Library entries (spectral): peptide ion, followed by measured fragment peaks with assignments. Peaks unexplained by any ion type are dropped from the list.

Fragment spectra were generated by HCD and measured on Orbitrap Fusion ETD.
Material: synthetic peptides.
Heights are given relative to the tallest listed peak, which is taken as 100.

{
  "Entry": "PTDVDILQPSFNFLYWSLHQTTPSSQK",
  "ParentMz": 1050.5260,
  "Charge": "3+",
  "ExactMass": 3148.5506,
  "moz": [171.113,199.107,242.150,296.123,314.134,330.129,362.203,385.208,413.204,443.212,446.203,510.215,528.227,546.287,593.271,613.315,623.304,641.313,647.335,706.353,726.403,748.380,754.397,876.442,882.455,1013.500,1125.555,1126.043,1134.563,1190.075,1213.615,1255.123,1255.629,1399.695,1562.769],
  "intensity": [15,13,11,17,65,11,10,27,36,10,14,22,100,69,14,16,10,48,15,11,11,21,20,15,24,32,10,14,84,35,27,11,19,23,17],
  "annotation": ["a2","b2","int. LQ","b3-H2O","b3","int. DVD","y3","a4","b4","int. DVDI","int. PSFN","b5-H2O","b5","y5","int. PSFNF","a6","b6-H2O","b6","y6","int. PSFNFL","a7","y7","b7","y8","b8","y9","y19-H2O^2","y19-NH3^2","y19^2","y20-NH3^2","b11","y21^2","y21^2 iso1","y12","y13"]
}
Chance of being right: 99%

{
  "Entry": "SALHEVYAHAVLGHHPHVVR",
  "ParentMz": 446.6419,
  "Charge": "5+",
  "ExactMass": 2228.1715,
  "moz": [110.071,131.081,136.076,159.076,175.118,235.118,251.149,255.661,304.187,373.256,429.197,441.247,453.588,469.756,504.750,510.315,526.298,540.267,575.836,607.363,611.355,679.887,744.428],
  "intensity": [100,34,16,15,9,15,16,13,35,13,7,8,10,7,10,11,16,8,19,72,20,5,17],
  "annotation": ["Imm-H","a2","Imm-Y","b2","y1","int. HP","int. LH","y4^2","y5^2","y3","int. GHHP","y7^2","y12^3","y8^2","b9^2","y4","y9^2","b10^2","y10^2","y5","y11^2","y12^2","y6"]
}
Chance of being right: 99%

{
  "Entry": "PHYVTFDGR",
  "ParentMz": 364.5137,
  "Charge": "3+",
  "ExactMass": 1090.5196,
  "moz": [110.071,112.087,120.081,136.076,158.093,175.118,207.125,232.140,235.117,247.621,301.129,330.141,347.167,398.181,469.254,494.234,497.249,580.288,595.281,598.299],
  "intensity": [33,2,93,23,8,20,2,72,100,3,8,11,73,31,6,36,12,9,10,3],
  "annotation": ["Imm-H","Imm-R-NH3","Imm-F","Imm-Y","y1-NH3","y1","a2","y2","b2","y4^2","int. HY","y3-NH3","y3","b3","a4","y4","b4","b5-H2O","y5","b5"]
}
Chance of being right: 99%

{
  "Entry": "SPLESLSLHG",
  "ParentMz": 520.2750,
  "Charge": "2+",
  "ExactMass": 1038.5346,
  "moz": [110.071,157.097,173.127,183.149,185.092,201.123,211.144,213.098,215.139,243.132,280.165,298.176,326.182,340.186,413.213,427.218,467.754,476.758,482.755,511.269,526.297,613.329,724.360,742.371,809.435,855.455],
  "intensity": [35,62,13,19,57,37,15,70,9,8,14,29,10,13,23,25,10,91,8,10,16,75,20,100,6,78],
  "annotation": ["Imm-H","a2","int. SL-CO","int. PL-CO","b2","int. SL","int. PL","y2","int. LE-CO","int. LE","b3-H2O","b3","y3","int. PLE","y4","b4","y9-H2O^2","y9^2","b9^2","precursor-H2O^2","y5","y6","y7-H2O","y7","b8-H2O","y8"]
}
Chance of being right: 99%